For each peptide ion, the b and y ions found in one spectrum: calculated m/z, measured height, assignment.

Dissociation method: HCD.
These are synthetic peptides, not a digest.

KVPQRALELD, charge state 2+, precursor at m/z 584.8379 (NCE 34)
134.04 3 y1
228.17 9 b2
247.13 5 y2
461.78 2 b8^2
471.26 18 y8^2
518.32 1 b9^2
716.39 2 y6
793.50 1 b7
844.45 3 y7
922.55 3 b8
941.51 100 y8
1040.57 7 y9

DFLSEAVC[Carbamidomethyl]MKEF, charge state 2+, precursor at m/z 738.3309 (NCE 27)
166.09 75 y1
263.10 100 b2
295.13 9 y2
376.19 34 b3
423.22 38 y3
463.22 16 b4
554.26 18 y4
607.28 7 y10^2
663.30 19 b6
714.29 53 y5
762.37 12 b7
813.36 30 y6
884.40 38 y7
1013.44 23 y8
1100.48 73 y9
1213.56 20 y10
1310.58 12 b11

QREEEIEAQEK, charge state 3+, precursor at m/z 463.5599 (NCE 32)
147.11 11 y1
238.13 1 y4^2
272.13 4 b4^2
276.16 20 y2
285.17 4 b2
336.65 7 b5^2
359.19 2 y6^2
404.21 8 y3
414.21 5 b3
475.25 54 y4
543.25 26 b4
604.29 78 y5
630.81 2 y10^2
672.29 100 b5
717.38 14 y6
785.38 10 b6
846.42 2 y7
914.42 1 b7

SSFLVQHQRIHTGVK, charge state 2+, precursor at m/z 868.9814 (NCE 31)
147.11 13 y1
175.07 45 b2
303.20 30 y3
322.14 58 b3
404.25 57 y4
435.22 53 b4
534.29 21 b5
538.31 14 y9^2
541.31 31 y5
598.83 7 b10^2
602.34 18 y10^2
651.87 18 y11^2
654.39 14 y6
662.35 7 b6
667.36 17 b11^2
708.42 13 y12^2
717.88 13 b12^2
746.39 51 b13^2
781.95 64 y13^2
795.93 70 b14^2
799.41 12 b7
810.49 23 y7
825.47 6 y14^2
927.47 13 b8
938.55 32 y8
1075.61 100 y9
1083.57 18 b9
1196.65 28 b10
1203.67 54 y10
1302.74 33 y11
1333.71 31 b11
1415.82 12 y12
1434.76 6 b12

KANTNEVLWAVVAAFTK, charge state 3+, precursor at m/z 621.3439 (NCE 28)
147.11 14 y1
200.14 6 b2
248.16 13 y2
329.66 8 b6^2
368.22 11 y7^2
395.23 18 y3
466.27 25 y4
496.78 12 y9^2
528.78 25 b9^2
529.27 17 b5
537.30 74 y5
564.30 35 b10^2
613.83 10 b11^2
636.37 100 y6
658.32 33 b6
735.44 85 y7
757.38 49 b7
806.48 79 y8
867.46 17 y16^2
870.47 92 b8
992.56 42 y9
1056.55 20 b9
1105.64 11 y10
1127.58 36 b10
1226.65 10 b11